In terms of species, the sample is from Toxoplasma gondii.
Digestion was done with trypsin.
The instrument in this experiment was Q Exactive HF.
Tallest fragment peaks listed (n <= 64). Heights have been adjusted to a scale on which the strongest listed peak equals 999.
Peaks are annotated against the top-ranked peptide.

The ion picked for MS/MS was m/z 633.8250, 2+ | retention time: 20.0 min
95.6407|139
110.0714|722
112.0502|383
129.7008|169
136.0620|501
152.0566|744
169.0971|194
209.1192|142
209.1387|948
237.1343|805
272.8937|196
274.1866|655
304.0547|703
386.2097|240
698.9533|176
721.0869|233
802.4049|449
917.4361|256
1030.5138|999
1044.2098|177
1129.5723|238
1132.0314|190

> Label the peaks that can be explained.
immonium H 110.0714; a2 209.1387; b2 237.1343; y2 274.1866; y7 802.4049; y8 917.4361; y9 1030.5138; y10 1129.5723

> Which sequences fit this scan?
1) HVIDGQEVDVR, 99%

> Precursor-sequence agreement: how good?
Expected m/z 633.8255; deviation -0.8 ppm.

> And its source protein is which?
RNA recognition motif-containing protein (TGME49_310050, S8EV21), residues 158 to 168.